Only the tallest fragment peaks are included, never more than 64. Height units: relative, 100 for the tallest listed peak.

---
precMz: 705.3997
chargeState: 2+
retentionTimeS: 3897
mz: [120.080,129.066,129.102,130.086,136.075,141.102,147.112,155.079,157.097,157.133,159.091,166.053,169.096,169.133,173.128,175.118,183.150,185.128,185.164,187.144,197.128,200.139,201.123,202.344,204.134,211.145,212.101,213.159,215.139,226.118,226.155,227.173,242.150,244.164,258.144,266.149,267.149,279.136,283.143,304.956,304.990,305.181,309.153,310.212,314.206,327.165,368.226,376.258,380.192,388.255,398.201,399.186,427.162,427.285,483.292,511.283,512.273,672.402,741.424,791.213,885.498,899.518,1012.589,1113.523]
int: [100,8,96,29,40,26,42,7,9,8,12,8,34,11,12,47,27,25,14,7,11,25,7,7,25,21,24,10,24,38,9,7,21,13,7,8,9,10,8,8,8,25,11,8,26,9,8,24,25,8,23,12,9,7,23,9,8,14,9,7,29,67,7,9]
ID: PAGTALPSVDLLQK - 0.99
Modifications: none; Molecular formula: C63H108N16O20; Error: -5.5 ppm; Explained intensity: 38%; Bonds covered: 7 of 13; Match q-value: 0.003; Source protein: mRNA-decapping enzyme 1A (Dcp1a, Q91YD3); Taxon: Mus musculus; Specificity: one end was not made by the enzyme; Order not fixed by the main ion series: P1-A2, P7-L11, L12-Q13
Annotated peaks:
| m/z | ion |
|---|---|
| 147.112 | y(1) |
| 388.255 | y(3) |
| 899.518 | y(8) |
| 1012.589 | y(9) |
| 169.096 | b(2) |
| 226.118 | b(3) |
| 327.165 | b(4) |
| 398.201 | b(5) |
| 511.283 | b(6) |
| 129.102 | y(1)-18 |
| 130.086 | y(1)-17 |
| 258.144 | y(2)-17 |
| 309.153 | b(4)-18 |
| 380.192 | b(5)-18 |
| 141.102 | a(2) |
| 483.292 | a(6) |
| 399.186 | int. PSVD |

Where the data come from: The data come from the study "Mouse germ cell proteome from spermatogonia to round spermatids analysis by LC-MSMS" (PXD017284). Organism(s): Mus musculus. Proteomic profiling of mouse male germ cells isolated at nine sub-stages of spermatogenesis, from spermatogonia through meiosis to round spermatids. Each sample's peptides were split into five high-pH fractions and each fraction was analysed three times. Conditions of this sample: material: male germ cells; fraction: fraction 4. For digestion, trypsin was used. Measured on Q Exactive HF (HCD).